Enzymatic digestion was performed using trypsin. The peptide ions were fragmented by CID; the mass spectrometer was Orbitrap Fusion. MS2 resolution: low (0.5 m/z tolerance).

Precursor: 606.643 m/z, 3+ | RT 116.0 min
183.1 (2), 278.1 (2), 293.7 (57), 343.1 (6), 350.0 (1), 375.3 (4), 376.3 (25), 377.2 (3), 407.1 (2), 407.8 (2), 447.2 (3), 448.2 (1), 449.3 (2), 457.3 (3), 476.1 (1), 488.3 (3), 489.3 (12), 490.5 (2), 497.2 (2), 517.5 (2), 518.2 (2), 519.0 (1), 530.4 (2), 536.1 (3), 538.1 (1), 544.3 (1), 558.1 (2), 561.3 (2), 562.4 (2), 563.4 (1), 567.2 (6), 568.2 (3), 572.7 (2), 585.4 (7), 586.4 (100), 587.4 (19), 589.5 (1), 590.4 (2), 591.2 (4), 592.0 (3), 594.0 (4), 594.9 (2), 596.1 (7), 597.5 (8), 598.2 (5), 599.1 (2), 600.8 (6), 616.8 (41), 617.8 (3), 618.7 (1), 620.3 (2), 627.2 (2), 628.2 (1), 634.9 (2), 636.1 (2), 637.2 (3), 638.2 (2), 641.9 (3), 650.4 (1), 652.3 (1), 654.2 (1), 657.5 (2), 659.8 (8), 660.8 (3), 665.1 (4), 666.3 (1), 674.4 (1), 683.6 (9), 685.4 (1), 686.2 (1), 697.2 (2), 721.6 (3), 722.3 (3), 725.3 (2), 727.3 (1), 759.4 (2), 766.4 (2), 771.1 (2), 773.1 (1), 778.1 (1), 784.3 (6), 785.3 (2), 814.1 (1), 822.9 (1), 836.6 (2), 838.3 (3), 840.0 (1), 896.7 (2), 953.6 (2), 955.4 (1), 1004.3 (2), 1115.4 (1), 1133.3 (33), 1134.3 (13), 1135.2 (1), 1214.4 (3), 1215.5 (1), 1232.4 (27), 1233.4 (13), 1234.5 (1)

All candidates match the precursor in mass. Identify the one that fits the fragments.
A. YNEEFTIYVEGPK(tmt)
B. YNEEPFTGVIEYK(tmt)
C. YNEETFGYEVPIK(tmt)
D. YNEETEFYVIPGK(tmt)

C = YNEETFGYEVPIK(tmt). The b and y ion matches total 13 for A, 6 for B, 20 for C and 10 for D.

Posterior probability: 99%
Interpreted peaks: 376.3 is y(1), 489.3 is y(2), 586.4 is y(3), 293.7 is y(3)²⁺, 591.2 is y(8)²⁺, 641.9 is y(9)²⁺, 407.1 is b(3), 536.1 is b(4), 637.2 is b(5), 784.3 is b(6), 1004.3 is b(8), 1133.3 is b(9), 567.2 is b(9)²⁺, 1232.4 is b(10), 616.8 is b(10)²⁺, 518.2 is b(4)-H2O, 1214.4 is b(10)-H2O, 377.2 is y(1)+i, 587.4 is y(3)+i, 638.2 is b(5)+i, 785.3 is b(6)+i, 1134.3 is b(9)+i, 1215.5 is b(10)-H2O+i, 1233.4 is b(10)+i